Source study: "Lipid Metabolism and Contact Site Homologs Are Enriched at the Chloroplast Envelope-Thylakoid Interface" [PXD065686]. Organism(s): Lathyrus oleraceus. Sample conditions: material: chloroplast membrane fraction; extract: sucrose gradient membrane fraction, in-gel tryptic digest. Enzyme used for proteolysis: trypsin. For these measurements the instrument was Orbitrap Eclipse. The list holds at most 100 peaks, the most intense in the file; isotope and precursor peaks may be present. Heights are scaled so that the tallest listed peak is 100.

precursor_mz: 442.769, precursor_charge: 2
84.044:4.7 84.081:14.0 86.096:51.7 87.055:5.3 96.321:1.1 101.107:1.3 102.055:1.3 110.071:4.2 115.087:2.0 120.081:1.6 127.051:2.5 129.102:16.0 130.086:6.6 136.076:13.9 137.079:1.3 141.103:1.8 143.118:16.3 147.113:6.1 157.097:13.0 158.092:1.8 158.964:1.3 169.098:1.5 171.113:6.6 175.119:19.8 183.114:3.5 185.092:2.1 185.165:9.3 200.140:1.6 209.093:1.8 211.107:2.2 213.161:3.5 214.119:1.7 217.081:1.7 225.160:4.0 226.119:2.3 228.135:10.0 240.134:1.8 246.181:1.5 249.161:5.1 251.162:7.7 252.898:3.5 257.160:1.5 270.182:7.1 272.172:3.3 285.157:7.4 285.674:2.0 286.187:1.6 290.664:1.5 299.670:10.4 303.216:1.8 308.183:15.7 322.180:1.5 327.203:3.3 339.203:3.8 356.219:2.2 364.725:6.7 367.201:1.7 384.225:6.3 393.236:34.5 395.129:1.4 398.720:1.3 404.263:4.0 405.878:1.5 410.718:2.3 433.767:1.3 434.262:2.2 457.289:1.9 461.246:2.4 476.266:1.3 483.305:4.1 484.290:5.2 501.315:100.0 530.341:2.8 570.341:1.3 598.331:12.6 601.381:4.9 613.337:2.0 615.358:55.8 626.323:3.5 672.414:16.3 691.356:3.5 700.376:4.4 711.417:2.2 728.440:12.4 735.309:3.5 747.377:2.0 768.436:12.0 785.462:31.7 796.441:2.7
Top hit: VGLNPTKR (0.99)
Molecular formula: C38H69N13O11
Matched intensity: 75%
Backbone bonds with an ion: 7 of 7
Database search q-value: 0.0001
From protein: Protease Do-like 8 (KIW84_011892, A0A9D5BG97)
Residues whose order the peaks leave open: none
Assignments: 84.081 K-NH3 immonium, 86.096 L/I immonium, 87.055 N immonium, 101.107 K immonium, 129.102 a2, 143.118 int GL-CO, 157.097 b2, 158.092 y1-NH3, 171.113 int GL, 175.119 y1, 200.140 int LN-CO, 228.135 int LN, 251.162 y4++, 270.182 b3, 285.157 int GLN, 286.187 y2-NH3, 299.670 y5-NH3++, 303.216 y2, 308.183 y5++, 327.203 int PTK, 364.725 y6++, 367.201 b4-NH3, 384.225 b4, 393.236 y7++, 404.263 y3, 433.767 p-H2O++, 483.305 y4-H2O, 484.290 y4-NH3, 501.315 y4, 598.331 y5-NH3, 615.358 y5, 711.417 y6-NH3, 728.440 y6, 768.436 y7-NH3, 785.462 y7